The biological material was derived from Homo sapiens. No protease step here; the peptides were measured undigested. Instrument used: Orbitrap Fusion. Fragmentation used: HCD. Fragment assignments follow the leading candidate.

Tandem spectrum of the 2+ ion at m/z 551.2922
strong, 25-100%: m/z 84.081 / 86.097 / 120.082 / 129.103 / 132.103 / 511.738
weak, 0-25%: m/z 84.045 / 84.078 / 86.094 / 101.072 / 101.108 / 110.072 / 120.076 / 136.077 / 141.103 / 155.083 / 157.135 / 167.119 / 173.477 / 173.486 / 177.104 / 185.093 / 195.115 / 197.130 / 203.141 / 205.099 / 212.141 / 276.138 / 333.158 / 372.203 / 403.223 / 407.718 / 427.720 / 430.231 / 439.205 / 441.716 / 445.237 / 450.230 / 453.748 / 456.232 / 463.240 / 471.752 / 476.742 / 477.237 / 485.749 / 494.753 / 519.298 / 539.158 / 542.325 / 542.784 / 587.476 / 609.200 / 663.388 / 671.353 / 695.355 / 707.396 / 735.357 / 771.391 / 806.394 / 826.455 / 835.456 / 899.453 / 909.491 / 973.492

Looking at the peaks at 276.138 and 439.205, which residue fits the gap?
With a residue mass of 163.063, tyrosine (Y) matches the gap of 163.067.

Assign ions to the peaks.
m/z 84.045: imm Q-NH3
m/z 84.081: imm K-NH3
m/z 86.097: imm L/I
m/z 101.072: imm Q
m/z 101.108: a1
m/z 120.082: imm F
m/z 132.103: y1
m/z 136.077: imm Y
m/z 203.141: y2
m/z 212.141: b2-CH4SO
m/z 276.138: b2
m/z 333.158: internal GFQ
m/z 439.205: b3
m/z 441.716: b7-NH3++
m/z 450.230: b7++
m/z 476.742: b8-H2O++
m/z 477.237: b8-NH3++
m/z 485.749: b8++
m/z 519.298: p-CH4SO++
m/z 542.784: p-NH3++
m/z 663.388: y6
m/z 707.396: b6-CH4SO
m/z 771.391: b6
m/z 826.455: y7
m/z 835.456: b7-CH4SO
m/z 899.453: b7
m/z 909.491: y8-CH4SO
m/z 973.492: y8

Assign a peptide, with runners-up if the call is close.
KM(ox)YKGFQAL
Confidence: firm

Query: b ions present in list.
b2, b3, b6, b7 and b8.

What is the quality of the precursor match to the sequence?
The calculated m/z comes out at 551.2917, for an error of +0.9 ppm.

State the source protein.
Metalloproteinase inhibitor 1 (TIMP1, P01033), residues 67 to 75.

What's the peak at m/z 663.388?
m/z: 663.388 | Ion: y6 | Description: the last 6 residues (KGFQAL), charge 1+